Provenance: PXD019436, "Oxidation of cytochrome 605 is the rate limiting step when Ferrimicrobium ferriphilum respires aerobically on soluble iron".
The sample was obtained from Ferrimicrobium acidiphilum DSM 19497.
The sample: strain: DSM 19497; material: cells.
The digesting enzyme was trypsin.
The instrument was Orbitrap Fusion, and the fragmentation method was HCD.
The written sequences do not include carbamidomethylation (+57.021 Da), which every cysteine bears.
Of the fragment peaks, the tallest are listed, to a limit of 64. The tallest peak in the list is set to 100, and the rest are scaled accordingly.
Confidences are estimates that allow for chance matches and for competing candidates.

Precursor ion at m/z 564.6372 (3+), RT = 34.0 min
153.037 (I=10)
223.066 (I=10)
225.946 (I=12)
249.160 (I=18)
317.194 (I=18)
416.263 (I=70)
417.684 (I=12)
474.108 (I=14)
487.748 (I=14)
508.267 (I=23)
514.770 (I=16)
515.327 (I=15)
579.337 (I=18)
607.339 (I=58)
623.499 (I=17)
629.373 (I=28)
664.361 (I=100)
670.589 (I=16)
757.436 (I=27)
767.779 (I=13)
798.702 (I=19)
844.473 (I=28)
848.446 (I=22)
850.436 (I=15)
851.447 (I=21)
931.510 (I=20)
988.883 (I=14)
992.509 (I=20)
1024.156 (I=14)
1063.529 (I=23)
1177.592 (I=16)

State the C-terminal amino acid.
R, arginine.

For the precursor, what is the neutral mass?
1690.890 Da, where the mass equals 3 times (m/z − 1.00728).

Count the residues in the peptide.
17 residues.

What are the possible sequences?
1. RGFFVGPSSGANVVAAR (secure, 99%)

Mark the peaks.
317.194: y3 | 416.263: y4 | 515.327: y5 | 629.373: y6 | 757.436: y8 | 844.473: y9 | 931.510: y10 | 514.770: y11^2 | 508.267: b4 | 607.339: b5 | 664.361: b6 | 848.446: b8 | 992.509: b10 | 1063.529: b11 | 1177.592: b12 | 487.748: b10-18^2

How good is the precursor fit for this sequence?
We calculate m/z 564.6374, so the error is -0.3 ppm.

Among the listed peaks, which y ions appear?
y3, y4, y5, y6, y8, y9, y10 and y11.